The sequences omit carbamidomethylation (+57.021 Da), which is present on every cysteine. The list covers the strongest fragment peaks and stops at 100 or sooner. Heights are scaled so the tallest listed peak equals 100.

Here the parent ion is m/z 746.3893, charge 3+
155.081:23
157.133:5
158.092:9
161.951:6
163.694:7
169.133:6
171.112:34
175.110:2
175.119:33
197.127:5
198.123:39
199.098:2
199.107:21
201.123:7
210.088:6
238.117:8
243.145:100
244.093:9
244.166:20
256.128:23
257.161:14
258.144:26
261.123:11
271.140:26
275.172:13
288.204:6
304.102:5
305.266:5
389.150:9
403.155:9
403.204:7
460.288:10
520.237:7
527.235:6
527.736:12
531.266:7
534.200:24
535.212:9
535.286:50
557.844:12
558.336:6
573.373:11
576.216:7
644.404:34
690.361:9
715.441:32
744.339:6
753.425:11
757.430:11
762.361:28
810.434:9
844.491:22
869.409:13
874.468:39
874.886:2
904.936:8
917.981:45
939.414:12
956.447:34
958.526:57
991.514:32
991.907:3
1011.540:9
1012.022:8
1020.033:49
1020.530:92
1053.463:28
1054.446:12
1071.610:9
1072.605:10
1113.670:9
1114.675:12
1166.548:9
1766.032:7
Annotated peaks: y1 (175.119) | y4 (460.288) | y5 (573.373) | y6 (644.404) | y7 (715.441) | y8 (844.491) | y9 (958.526) | y10 (1071.610) | y15(2+) (810.434) | y17(2+) (874.468) | y18(2+) (917.981) | y19(2+) (991.514) | y20(2+) (1020.033) | b2 (199.107) | b3 (256.128) | b4 (403.204) | b10 (939.414) | b11 (1053.463) | b12 (1166.548) | y1-NH3 (158.092) | b3-H2O (238.117) | a2 (171.112) | int(PG) (155.081) | int(NE) (244.093) | y20(2+) M+1 (1020.530) | y10 M+1 (1072.605)
Shortlist:
  TPGFSGADLANLLNEAAILATR plus a sodium ion in place of a proton (+21.982 Da), site not determined: 90%
From protein: ATP-dependent zinc metalloprotease FtsH (ftsH, A0A6B9XNC3) | Location: 381-402 | Taxon: Phaeodactylum tricornutum | Observed mass: 2236.146 Da

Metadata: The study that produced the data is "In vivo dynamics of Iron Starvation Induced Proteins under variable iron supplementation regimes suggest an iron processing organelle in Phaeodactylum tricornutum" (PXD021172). This one is from Phaeodactylum tricornutum. Experimental condition: material: cells. Enzyme used for proteolysis: trypsin. The spectra were recorded on Q Exactive Plus.